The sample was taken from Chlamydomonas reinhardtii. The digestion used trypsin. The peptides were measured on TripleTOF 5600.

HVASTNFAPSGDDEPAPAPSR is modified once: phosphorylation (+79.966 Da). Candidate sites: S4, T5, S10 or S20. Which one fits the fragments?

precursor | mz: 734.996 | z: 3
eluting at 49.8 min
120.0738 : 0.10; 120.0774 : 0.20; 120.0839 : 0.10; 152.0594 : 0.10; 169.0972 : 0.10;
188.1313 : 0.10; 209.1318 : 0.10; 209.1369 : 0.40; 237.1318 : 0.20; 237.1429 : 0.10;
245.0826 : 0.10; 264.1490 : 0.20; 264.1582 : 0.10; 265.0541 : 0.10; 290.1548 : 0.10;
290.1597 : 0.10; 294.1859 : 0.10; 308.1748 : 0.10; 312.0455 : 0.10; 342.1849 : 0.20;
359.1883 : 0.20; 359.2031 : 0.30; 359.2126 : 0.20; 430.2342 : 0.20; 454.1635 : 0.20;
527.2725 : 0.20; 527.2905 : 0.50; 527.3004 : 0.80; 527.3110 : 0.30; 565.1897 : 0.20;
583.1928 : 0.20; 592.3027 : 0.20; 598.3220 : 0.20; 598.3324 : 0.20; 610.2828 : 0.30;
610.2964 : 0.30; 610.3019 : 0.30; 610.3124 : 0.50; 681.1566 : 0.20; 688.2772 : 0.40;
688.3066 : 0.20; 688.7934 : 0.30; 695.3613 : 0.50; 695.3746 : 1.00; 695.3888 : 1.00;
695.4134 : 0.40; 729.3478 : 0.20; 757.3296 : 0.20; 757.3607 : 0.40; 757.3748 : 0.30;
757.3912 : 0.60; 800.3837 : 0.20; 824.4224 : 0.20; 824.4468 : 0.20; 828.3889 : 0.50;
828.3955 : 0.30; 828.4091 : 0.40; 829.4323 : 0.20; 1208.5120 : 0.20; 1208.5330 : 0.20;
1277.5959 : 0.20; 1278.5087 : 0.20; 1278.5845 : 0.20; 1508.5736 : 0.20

The site turns out to be S10: HVASTNFAPS(ph)GDDEPAPAPSR. With the modification on S10 there is a fit to b_6 at 610.2964, y_13(2+) at 688.2772 and b_8 at 828.3955; with it on T5 there is not. Localization to S10 is in line with b_6 at 610.2964, y_13(2+) at 688.2772 and b_8 at 828.3955; localization to S4 is not. The site that agrees with y_3 at 359.2031, y_5 at 527.2905 and y_7 at 695.3888 is S10 and not S20.

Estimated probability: 0.99
Annotation: y_7 695.3888; y_5 527.2905; a_2 209.1369; y_13(2+) 688.2772; b_7 757.3607; y_3 359.2031; b_6 610.2964; b_8 828.3955; b_2 237.1318; y_5(2+) 264.1490; y_4 430.2342; y_6 598.3324; y_8 824.4224; y_13-H3PO4 1277.5959; y_12 1278.5087; b_14 1508.5736; b_3-H2O 290.1597; b_3 308.1748